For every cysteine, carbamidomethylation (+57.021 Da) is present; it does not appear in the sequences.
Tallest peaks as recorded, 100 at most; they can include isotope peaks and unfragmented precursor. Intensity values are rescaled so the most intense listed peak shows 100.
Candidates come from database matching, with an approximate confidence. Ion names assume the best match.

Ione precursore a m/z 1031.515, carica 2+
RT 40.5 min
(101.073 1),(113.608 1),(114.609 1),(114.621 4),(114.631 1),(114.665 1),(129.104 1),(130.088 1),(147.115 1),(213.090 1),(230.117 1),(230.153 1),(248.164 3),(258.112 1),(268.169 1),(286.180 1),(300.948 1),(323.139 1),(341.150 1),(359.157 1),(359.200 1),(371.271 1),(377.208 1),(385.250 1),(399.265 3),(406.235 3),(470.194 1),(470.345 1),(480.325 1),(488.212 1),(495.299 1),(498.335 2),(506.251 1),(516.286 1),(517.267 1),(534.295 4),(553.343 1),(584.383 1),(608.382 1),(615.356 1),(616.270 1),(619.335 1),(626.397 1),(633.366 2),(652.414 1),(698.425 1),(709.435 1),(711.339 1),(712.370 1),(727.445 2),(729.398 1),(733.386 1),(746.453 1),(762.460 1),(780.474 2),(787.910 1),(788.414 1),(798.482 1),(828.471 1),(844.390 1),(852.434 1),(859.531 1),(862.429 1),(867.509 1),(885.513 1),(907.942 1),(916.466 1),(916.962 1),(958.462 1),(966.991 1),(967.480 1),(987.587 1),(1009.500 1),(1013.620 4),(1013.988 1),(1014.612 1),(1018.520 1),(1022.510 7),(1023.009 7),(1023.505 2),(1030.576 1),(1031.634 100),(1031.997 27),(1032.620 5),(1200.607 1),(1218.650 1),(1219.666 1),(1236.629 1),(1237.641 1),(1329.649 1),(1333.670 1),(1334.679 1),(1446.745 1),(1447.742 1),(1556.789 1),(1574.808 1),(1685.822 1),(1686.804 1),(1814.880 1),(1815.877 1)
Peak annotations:
ion	m/z
Imm-Q	101.073
y1-H2O	129.104
y1-NH3	130.088
y1	147.115
b2-H2O	213.090
y2-H2O	230.153
y2	248.164
b3-H2O	341.150
b3	359.157
y3-H2O	359.200
y3	377.208
b4-H2O	470.194
b4	488.212
y4	506.251
b5	616.270
y5	619.335
b6-H2O	711.339
y6	733.386
y13++	787.910
y13++ isotope	788.414
b7	844.390
y14++	852.434
y7	862.429
y15-NH3++	907.942
y15++	916.466
y15++ isotope	916.962
b16++	958.462
y16++	966.991
y8	1018.520
precursor-H2O++	1022.510
precursor-H2O++ isotope	1023.009
precursor-H2O++ 2nd isotope	1023.505
b10	1200.607
y10	1218.650
b11	1329.649
y11	1333.670
y11 isotope	1334.679
y12	1446.745
y12 isotope	1447.742
y13-H2O	1556.789
y13	1574.808
b14	1685.822
y14-NH3	1686.804
y15-NH3	1814.880
y15-NH3 isotope	1815.877
Interpretation: ETQEQIDTVRENLEETK
Probability: 0.99
Modified residues: none | Elemental formula: C84H140N24O36 | Explained intensity: 19% | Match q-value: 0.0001 | From protein: CAP-Gly protein (RAK27_13375, A0AAW9K871) | Stretches of unproven order: T8-V9

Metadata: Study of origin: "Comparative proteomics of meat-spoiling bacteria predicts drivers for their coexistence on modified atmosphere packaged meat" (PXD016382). Sample details: material: bacterial cells; medium: meat simulation medium; time: exponential growth phase. Peptides were produced with trypsin as the protease. These are HCD spectra acquired on Q Exactive HF-X.